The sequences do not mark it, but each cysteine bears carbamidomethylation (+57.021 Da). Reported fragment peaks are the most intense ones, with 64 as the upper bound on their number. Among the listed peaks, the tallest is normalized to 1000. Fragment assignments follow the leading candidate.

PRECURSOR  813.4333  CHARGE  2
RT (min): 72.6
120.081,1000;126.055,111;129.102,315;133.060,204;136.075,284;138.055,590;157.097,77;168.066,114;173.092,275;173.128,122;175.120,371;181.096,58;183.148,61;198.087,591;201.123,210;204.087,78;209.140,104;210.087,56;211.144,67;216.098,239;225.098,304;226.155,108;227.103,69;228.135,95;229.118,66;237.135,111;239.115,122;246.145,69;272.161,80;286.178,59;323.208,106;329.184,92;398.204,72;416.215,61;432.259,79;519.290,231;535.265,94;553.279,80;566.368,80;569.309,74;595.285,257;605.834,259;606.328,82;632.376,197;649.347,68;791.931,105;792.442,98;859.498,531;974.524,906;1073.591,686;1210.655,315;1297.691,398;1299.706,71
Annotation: y1 175.12, y4 432.26, y5 519.29, y6 632.38, y8 859.50, y9 974.52, y10 1073.59, y11 1210.66, y11++ 605.83, y12 1297.69, y12++ 649.35, b2 216.10, b3 329.18, b4 416.22, b5 553.28, b2-H2O 198.09, b4-H2O 398.20, b5-H2O 535.27, internal-GV-CO 129.10, internal-GV 157.10, internal-LS-CO 173.13, internal-LS 201.12, internal-HV-CO 209.14, internal-SH 225.10, internal-NL 228.14, internal-HV 237.14, internal-ALS 272.16
Interpretation: (carb)-TALSHVDNLISGVTR - 0.90
Error: -0.8 ppm
Matched intensity: 61%
Backbone bonds with an ion: 10 of 14
Order not shown by the fragments: T1-A2, N8-L9, G12-T14

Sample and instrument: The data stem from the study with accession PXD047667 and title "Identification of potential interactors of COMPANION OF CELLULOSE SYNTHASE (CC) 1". The origin of the sample is Arabidopsis thaliana. The sample: material: seedlings; time: 10 days growth; medium: liquid half-strength Murashige and Skoog with 1% sucrose; extract: microsomal fraction, anti-GFP immunoprecipitation. Proteolytic enzyme: trypsin. How were the spectra acquired? On Q Exactive HF, using HCD.